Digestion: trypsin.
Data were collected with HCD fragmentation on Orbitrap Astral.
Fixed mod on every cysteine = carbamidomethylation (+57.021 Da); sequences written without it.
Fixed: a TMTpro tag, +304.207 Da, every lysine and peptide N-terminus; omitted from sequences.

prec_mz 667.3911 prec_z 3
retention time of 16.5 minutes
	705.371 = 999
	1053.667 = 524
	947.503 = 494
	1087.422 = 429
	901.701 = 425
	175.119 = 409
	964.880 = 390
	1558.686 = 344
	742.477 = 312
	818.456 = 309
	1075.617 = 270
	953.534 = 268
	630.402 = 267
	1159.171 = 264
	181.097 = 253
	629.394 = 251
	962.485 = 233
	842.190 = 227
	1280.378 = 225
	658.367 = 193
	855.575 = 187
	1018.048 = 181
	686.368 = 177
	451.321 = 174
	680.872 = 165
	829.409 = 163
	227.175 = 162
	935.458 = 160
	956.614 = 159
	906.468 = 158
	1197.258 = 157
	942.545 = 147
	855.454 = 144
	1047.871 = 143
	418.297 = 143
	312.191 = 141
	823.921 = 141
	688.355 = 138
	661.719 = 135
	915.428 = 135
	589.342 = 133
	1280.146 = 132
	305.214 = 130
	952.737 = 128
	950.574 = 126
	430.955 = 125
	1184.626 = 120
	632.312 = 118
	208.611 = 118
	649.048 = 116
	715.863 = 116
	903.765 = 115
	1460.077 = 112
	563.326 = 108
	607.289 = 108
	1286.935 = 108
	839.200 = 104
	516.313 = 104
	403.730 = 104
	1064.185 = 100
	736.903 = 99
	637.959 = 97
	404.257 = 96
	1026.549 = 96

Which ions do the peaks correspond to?
* 175.119 = y1
* 305.214 = whole tag
* 312.191 = PTL internal
* 418.297 = b1
* 516.313 = y4
* 629.394 = y5
* 661.719 = precursor-NH3^3+
* 705.371 = b4
* 742.477 = y6
* 818.456 = b5
* 855.575 = y7
* 947.503 = b6
* 956.614 = y8
* 1026.549 = b7-H2O
* 1053.667 = y9

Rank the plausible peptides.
{"LGDDLEPTLLLLLDR": "99%"}